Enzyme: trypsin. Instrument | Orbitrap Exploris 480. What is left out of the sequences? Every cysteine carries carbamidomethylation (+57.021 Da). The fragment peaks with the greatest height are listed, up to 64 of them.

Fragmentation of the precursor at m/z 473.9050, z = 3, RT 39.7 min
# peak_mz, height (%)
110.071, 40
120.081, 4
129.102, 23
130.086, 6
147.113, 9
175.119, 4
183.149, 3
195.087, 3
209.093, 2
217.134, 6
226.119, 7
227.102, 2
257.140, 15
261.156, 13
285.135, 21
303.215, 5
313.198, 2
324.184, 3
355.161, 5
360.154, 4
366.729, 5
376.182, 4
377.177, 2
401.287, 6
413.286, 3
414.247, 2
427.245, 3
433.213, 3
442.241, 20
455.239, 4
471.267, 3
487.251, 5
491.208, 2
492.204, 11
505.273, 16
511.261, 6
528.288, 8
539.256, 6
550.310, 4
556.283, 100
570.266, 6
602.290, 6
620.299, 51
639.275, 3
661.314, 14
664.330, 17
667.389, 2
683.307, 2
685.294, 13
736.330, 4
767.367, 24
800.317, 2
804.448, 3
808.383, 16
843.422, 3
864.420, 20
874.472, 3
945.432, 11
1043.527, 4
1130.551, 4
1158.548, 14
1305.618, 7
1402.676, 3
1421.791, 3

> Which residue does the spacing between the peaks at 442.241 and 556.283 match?
It works out to 114.042, which fits asparagine (N) (residue mass 114.043).

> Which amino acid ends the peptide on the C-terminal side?
Residue: lysine (K).

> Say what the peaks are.
147.11 y1 +K, 303.22 y2 +R, 505.27 y4 +SD, 620.30 y5 +D, 767.37 y6 +F, 864.42 y7 +P, 313.20 b3 +RVG, 442.24 b4 +E, 556.28 b5 +N, 129.10 y1-H2O, 130.09 y1-NH3, 602.29 y5-H2O, 120.08 b2-NH3^2+, 539.26 b5-NH3, 414.25 a4, 528.29 a5, 360.15 int(PFD)

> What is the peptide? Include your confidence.
RVGENPFDSDRK - 0.99
Likely interfering peptide: HFGIDDNK (2+, m/z 473.22): 261.16 y2, 285.14 b2, 376.18 y3, 455.24 b4, 491.21 y4, 570.27 b5, 661.31 y6, 685.29 b6, 808.38 y7